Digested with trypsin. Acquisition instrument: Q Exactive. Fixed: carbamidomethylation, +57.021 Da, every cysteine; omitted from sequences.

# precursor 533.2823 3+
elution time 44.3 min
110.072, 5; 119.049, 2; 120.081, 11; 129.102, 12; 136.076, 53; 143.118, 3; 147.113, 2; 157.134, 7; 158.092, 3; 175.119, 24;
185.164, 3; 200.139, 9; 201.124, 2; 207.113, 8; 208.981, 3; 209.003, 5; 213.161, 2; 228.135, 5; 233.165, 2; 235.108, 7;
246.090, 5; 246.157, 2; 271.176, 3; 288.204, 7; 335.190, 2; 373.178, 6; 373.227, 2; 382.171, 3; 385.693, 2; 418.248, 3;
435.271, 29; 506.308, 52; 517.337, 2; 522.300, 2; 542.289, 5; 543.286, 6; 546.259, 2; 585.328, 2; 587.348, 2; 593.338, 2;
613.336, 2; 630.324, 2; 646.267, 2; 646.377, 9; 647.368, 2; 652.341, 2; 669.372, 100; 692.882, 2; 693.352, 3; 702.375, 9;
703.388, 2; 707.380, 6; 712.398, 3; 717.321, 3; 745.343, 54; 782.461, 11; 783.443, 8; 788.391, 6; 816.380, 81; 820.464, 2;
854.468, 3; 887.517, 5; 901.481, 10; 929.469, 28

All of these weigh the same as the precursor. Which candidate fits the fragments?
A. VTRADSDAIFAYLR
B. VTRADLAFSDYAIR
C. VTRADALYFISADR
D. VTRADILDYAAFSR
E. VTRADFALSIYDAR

VTRADSDAIFAYLR, labeled A. Number of matched b and y ions: 13 for A, 5 for B, 3 for C, 3 for D and 4 for E.

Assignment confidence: confident
Annotation: y_1 (175.119) | y_2 (288.204) | y_4 (522.300) | y_5 (669.372) | y_5 2+ (335.190) | y_6 (782.461) | b_2 (201.124) | b_5 (543.286) | b_6 (630.324) | b_7 (745.343) | b_7 2+ (373.178) | b_8 (816.380) | b_9 (929.469) | y_1-NH3 (158.092) | y_2-NH3 (271.176) | y_5-NH3 (652.341) | a_8 (788.391) | internal-AY-CO (207.113) | internal-AY (235.108) | immonium F (120.081) | immonium Y (136.076)